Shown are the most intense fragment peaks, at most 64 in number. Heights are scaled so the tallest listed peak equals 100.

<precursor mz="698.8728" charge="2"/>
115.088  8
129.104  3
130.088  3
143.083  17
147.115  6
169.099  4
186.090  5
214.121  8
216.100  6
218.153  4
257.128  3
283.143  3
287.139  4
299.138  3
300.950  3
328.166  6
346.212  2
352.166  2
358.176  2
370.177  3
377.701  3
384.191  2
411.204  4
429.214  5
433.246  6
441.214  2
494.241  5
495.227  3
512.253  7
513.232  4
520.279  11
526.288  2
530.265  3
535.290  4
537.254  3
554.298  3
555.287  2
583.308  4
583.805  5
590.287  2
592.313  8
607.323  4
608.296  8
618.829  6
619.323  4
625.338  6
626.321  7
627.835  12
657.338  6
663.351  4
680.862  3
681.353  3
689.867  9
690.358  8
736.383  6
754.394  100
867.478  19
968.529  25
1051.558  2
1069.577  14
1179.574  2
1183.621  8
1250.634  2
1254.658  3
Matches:
1. AAANTTLPHSSGAAK (0.99)
Theoretical neutral mass: 1395.7106 Da
Precursor mass error: +14.6 ppm
Bonds covered: 13 of 14
Precursor neutral mass: 1395.731 Da
Fragment annotation:
a2	115.088
y1-H2O	129.104
y1-NH3	130.088
b2	143.083
y1	147.115
int AN	186.090
b3	214.121
int NT	216.100
y2	218.153
int AAN	257.128
int ANT	287.139
b4	328.166
y4	346.212
int AANT	358.176
y8^2	377.701
b5-H2O	411.204
b5	429.214
y5	433.246
b6-H2O	512.253
b6-NH3	513.232
y6	520.279
y11-H2O^2	526.288
b6	530.265
y11^2	535.290
y12-H2O^2	583.308
y12-NH3^2	583.805
y12^2	592.313
y13-H2O^2	618.829
y13-NH3^2	619.323
b7-H2O	625.338
b7-NH3	626.321
y13^2	627.835
y7	657.338
y14^2	663.351
prec-H2O^2	689.867
prec-NH3^2	690.358
y8-H2O	736.383
y8	754.394
y9	867.478
y10	968.529
y11-H2O	1051.558
y11	1069.577
y12	1183.621
b14	1250.634
y13	1254.658

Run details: The sample: material: bacterial cells; medium: meat simulation medium; time: exponential growth phase. Proteins were digested with trypsin. Spectra from Q Exactive HF-X, fragmentation method HCD.